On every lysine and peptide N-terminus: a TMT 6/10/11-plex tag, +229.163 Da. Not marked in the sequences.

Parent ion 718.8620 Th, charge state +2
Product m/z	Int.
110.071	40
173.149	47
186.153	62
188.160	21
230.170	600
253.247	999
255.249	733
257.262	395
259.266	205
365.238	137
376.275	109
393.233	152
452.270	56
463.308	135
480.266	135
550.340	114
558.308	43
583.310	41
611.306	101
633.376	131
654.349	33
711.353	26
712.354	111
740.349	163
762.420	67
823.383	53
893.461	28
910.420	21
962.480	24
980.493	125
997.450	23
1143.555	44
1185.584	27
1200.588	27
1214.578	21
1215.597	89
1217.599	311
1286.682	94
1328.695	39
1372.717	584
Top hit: YSMEM[+15.9949]SSK
Confidence: 99%
Mods: oxidation on M5; Matched intensity: 37%; Residues whose order the peaks leave open: none
Annotation:
  230.170 tag ion
  740.349 b_4
  393.233 b_1
  365.238 a_1
  480.266 b_2
  463.308 y_2
  633.376 y_4-64
  980.493 y_7-64
  550.340 y_3
  712.354 a_4
  376.275 y_1
  611.306 b_3
  762.420 y_5-64
  452.270 a_2
  823.383 b_5-64
  583.310 a_3
  893.461 y_6-64
  997.450 b_7-64
  910.420 b_6-64

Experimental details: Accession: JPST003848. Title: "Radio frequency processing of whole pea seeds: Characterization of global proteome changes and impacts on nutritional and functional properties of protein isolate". Sample species: Lathyrus oleraceus subsp. oleraceus. The sample: material: seed protein isolate. The peptides come from proteins digested with trypsin. Mass spectrometer: Q Exactive.